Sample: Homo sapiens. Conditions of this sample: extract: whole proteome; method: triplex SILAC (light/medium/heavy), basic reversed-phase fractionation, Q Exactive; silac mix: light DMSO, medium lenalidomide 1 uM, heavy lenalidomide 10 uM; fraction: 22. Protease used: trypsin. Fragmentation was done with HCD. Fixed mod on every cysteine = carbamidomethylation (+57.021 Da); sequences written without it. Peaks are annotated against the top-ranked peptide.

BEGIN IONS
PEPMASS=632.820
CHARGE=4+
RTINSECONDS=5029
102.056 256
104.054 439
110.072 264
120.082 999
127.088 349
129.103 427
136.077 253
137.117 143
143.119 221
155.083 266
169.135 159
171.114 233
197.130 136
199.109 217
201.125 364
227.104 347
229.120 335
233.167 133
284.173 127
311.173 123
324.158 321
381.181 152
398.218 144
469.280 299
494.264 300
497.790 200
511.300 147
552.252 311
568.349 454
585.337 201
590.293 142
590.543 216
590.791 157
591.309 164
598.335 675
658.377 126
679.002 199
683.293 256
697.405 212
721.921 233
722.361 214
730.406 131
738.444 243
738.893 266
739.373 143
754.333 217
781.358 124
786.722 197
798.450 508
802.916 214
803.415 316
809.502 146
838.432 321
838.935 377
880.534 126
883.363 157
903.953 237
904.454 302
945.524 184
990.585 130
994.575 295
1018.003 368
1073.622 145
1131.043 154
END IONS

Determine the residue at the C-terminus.
Lysine, written K.

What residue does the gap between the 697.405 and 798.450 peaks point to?
Here the gap is 101.045, a match for threonine (T) with its residue mass of 101.048.

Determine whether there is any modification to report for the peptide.
No, none to report.

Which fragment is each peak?
284.173: y2+
398.218: y3+
511.300: y4+
598.335: y5+
697.405: y6+
798.450: y7+
945.524: y8+
1073.622: y9+
658.377: y11++
802.916: y13++
838.432: y14++
903.953: y15++
1018.003: y17++
679.002: y17+++
1131.043: y19++
786.722: y20+++
590.293: y20++++
171.114: b2+
494.264: b5+
722.361: b7+
129.103: y1-H2O+
143.119: a2+
127.088: int. GP-CO
155.083: int. GP
199.109: int. PE-CO
201.125: int. TV
227.104: int. PE
324.158: int. PPE
381.181: int. GPPE
552.252: int. PPEPM
683.293: int. PPEPMM
102.056: immonium E
104.054: immonium M
110.072: immonium H
120.082: immonium F
590.543: y20++++ iso1
590.791: y20++++ iso2
803.415: y13++ iso1
838.935: y14++ iso1
904.454: y15++ iso1

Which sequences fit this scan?
LGPPEPMMAECLEKFTVSLNHK (prob. 99%)